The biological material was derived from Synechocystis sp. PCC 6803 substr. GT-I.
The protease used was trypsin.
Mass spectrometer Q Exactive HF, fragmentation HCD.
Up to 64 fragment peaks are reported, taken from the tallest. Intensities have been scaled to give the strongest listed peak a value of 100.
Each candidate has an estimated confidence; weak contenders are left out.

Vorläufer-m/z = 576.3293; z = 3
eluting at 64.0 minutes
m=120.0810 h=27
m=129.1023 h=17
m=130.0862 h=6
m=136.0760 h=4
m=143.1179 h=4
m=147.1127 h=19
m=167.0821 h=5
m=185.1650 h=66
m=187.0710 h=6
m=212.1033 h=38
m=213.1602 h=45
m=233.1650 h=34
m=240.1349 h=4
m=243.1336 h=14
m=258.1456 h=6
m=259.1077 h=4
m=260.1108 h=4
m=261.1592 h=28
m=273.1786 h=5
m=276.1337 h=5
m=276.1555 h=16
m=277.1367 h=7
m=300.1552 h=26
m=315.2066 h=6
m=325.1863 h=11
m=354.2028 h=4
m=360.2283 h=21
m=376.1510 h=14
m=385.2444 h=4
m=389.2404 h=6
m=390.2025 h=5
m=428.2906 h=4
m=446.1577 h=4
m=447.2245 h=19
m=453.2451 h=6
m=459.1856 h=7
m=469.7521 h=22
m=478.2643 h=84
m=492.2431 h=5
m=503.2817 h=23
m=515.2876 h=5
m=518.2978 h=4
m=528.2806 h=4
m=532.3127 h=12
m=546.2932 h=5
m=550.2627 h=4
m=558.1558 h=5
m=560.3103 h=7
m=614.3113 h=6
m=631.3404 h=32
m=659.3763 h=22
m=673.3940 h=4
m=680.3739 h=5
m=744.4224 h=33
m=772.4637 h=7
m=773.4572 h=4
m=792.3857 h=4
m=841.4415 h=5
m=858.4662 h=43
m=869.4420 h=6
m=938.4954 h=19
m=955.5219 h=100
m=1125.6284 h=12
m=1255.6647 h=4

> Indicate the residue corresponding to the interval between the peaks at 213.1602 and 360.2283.
Taking the difference yields 147.0681, in agreement with phenylalanine (F), residue mass 147.0684.

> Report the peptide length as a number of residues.
Residues: 15.

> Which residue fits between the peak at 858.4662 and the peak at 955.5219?
Subtraction gives 97.0557, which matches the residue mass of proline (P) (97.0528).

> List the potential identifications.
VLFLEGLPNLQNLEK (almost certain)

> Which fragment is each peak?
955.5219 y8 | 478.2643 y8++ | 185.1650 a2 | 213.1602 b2 | 858.4662 y7 | 212.1033 int PN | 233.1650 int LF-CO | 744.4224 y6 | 631.3404 y5 | 261.1592 int LF | 120.0810 immonium F | 300.1552 int LEG | 503.2817 y4 | 469.7521 y8-NH3++ | 659.3763 b6 | 360.2283 b3 | 147.1127 y1 | 938.4954 y8-NH3 | 447.2245 int FLEG | 129.1023 y1-H2O | 276.1555 y2 | 243.1336 int LE | 1125.6284 y10 | 325.1863 int LPN | 772.4637 b7 | 389.2404 y3 | 614.3113 y5-NH3 | 187.0710 int EG | 258.1456 y2-H2O | 453.2451 int PNLQ | 130.0862 y1-NH3 | 841.4415 y7-NH3 | 390.2025 int FLE | 680.3739 int PNLQNL